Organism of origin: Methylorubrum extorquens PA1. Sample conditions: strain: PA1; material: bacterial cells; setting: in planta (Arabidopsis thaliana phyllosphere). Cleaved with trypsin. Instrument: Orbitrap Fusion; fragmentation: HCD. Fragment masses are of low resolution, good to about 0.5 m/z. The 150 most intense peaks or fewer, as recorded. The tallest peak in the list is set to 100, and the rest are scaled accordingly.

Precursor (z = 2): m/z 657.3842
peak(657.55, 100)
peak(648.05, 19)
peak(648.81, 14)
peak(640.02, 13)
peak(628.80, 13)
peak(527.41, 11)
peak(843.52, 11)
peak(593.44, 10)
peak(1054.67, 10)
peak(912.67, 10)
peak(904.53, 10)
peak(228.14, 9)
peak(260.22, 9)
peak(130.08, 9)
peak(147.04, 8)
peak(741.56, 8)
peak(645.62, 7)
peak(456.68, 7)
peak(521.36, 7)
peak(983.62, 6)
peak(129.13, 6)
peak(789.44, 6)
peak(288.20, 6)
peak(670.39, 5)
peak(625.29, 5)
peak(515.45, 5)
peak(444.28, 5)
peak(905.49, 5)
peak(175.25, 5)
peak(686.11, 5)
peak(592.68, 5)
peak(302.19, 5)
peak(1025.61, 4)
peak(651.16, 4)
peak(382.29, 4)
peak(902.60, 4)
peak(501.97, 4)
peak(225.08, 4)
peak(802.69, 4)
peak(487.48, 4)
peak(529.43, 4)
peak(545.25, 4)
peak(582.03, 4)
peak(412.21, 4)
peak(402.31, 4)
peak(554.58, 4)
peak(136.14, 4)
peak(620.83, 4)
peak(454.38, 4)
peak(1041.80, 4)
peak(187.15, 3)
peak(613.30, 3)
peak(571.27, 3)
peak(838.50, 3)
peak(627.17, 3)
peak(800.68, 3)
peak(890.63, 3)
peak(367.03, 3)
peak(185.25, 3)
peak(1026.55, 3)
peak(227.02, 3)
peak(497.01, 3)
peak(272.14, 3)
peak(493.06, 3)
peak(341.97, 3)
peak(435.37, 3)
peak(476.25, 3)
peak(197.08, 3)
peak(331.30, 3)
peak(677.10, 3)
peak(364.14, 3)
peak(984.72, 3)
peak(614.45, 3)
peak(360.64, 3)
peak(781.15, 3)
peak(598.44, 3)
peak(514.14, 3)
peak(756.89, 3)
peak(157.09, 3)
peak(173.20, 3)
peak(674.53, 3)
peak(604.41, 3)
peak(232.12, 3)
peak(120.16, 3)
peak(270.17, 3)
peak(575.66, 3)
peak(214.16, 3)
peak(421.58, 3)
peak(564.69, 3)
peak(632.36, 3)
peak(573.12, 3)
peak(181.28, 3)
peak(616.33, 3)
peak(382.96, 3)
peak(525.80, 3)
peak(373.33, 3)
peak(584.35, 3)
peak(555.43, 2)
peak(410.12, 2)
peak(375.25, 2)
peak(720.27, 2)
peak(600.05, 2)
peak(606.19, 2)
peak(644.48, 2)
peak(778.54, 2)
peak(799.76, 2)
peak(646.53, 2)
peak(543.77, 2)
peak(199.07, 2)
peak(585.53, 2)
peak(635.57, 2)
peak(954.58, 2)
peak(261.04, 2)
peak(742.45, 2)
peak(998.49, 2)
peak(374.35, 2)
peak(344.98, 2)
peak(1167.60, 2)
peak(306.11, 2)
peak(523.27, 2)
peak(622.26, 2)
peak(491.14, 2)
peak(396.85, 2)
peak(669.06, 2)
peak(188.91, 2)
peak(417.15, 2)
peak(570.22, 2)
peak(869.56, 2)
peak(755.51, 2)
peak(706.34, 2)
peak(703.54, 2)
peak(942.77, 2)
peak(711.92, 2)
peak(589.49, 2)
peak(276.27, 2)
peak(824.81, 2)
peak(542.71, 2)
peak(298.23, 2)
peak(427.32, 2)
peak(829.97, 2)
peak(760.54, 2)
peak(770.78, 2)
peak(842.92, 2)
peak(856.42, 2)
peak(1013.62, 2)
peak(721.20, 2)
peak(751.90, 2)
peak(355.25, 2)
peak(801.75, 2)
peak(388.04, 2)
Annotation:
- 147.04: y1
- 260.22: y2
- 331.30: y3
- 402.31: y4
- 515.45: y5
- 741.56: y7
- 904.53: y8
- 1041.80: y9
- 521.36: y9²⁺
- 593.44: y11²⁺
- 628.80: y12²⁺
- 129.13: b2
- 912.67: b9
- 983.62: b10
- 1054.67: b11
- 382.29: a5
- 136.14: Y immonium
- 742.45: y7 iso1
- 905.49: y8 iso1
- 984.72: b10 iso1
Peptide matches:
* GAGSHYLLLAALK, probability 0.99
Molecular formula: C61H100N16O16
Share of listed intensity explained: 19%
Bonds covered: 10 of 12
Precursor neutral mass: 1312.754 Da